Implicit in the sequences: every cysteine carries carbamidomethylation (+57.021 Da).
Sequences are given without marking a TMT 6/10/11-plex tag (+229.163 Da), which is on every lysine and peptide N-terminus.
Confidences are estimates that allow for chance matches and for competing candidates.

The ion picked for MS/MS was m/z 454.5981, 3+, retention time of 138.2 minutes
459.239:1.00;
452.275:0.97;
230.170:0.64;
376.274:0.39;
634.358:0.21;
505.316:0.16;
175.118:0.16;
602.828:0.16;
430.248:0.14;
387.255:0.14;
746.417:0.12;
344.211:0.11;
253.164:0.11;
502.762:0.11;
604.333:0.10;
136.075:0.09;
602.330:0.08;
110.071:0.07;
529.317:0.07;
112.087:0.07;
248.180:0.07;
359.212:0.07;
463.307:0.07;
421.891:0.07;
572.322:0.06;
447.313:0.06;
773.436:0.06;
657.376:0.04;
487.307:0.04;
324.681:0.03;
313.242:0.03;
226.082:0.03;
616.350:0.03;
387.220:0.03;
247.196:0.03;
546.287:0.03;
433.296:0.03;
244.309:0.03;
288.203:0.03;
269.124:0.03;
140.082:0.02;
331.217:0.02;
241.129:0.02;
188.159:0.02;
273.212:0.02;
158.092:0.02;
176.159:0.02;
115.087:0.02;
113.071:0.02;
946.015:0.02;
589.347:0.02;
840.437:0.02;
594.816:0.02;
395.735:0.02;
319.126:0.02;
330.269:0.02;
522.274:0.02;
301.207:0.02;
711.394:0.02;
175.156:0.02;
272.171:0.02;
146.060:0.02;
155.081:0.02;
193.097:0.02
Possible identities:
1. NDLREEK [0.99]
Modified residues: only the fixed ones
Formula: C52[13C]8H102N14[15N]2O19
Calculated monoisotopic mass: 1360.7716 Da
Precursor error: +0.6 ppm
Intensity explained: 63%
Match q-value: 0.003
Observed mass: 1360.772 Da
Identified fragments: 376.274 -> y1 +K | 505.316 -> y2 +E | 253.164 -> y2^2 | 634.358 -> y3 +E | 395.735 -> y4^2 +R | 452.275 -> y5^2 +L | 344.211 -> b1 +N | 459.239 -> b2 +D | 572.322 -> b3 +L | 487.307 -> y2-18 | 616.350 -> y3-18 | 773.436 -> y4-17 | 387.220 -> y4-17^2 | 711.394 -> b4-17 | 840.437 -> b5-17 | 112.087 -> immonium R-17 | 230.170 -> tag ion

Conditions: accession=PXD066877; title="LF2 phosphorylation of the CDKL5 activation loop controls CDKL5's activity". Sample from Chlamydomonas reinhardtii. Sample conditions: method: TMT 6-plex, Q Exactive Plus. Proteolytic enzyme: trypsin. For these spectra the fragmentation method was HCD.